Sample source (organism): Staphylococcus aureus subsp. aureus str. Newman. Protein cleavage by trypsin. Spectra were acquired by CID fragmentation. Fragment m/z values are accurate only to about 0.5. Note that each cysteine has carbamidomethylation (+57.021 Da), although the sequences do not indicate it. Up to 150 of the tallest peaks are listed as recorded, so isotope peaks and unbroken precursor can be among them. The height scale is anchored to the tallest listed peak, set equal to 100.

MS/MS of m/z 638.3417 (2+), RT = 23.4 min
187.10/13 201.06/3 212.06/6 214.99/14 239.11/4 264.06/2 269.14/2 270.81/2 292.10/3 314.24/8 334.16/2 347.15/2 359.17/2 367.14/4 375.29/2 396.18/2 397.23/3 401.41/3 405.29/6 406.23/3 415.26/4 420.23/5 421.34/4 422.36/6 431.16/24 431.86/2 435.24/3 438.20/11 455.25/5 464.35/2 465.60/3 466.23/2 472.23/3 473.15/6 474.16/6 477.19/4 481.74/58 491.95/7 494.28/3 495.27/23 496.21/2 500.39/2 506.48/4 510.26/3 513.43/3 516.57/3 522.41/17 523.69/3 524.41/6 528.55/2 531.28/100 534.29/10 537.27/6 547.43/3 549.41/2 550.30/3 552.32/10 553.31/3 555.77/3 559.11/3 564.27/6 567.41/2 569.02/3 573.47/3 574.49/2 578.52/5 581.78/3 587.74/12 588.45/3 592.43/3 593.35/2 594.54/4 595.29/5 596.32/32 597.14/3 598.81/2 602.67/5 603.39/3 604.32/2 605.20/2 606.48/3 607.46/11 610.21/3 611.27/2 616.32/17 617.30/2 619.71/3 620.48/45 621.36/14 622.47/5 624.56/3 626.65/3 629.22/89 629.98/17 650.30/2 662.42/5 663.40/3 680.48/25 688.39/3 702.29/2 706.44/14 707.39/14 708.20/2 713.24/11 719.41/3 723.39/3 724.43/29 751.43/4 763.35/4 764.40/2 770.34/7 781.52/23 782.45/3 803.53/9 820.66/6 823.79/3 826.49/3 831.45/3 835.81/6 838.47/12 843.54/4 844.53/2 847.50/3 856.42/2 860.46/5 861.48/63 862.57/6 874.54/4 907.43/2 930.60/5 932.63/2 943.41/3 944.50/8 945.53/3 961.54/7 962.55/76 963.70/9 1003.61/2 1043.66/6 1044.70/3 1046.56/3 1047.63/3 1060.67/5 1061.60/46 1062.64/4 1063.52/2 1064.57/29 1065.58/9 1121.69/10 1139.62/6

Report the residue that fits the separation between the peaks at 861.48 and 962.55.
For a gap of 101.07, the match is threonine (T), with residue mass 101.05.

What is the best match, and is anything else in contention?
TLVTHQTGPEGK[Label:13C(6)15N(2)]
Confidence: very high, 99%
Close rivals: none

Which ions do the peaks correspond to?
187.10	a2
314.24	b3
415.26	b4
431.16	y8^2+
438.20	y4
481.74	y9^2+
495.27	y5
496.21	y5 M+1
522.41	y10-H2O^2+
531.28	y10^2+
534.29	b5-H2O
552.32	b5
553.31	b5 M+1
596.32	y6
597.14	y6 M+1
629.22	precursor-H2O^2+
662.42	b6-H2O
680.48	b6
706.44	y7-H2O
707.39	y7-NH3
708.20	y7-NH3 M+1
724.43	y7
781.52	b7
782.45	b7 M+1
838.47	b8
861.48	y8
862.57	y8 M+1
944.50	y9-H2O
962.55	y9
963.70	y9 M+1
1046.56	b10-H2O
1061.60	y10
1062.64	y10 M+1
1064.57	b10
1065.58	b10 M+1
1121.69	b11

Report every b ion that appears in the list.
b3, b4, b5, b6, b7, b8, b10 and b11.

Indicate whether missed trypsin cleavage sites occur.
Zero.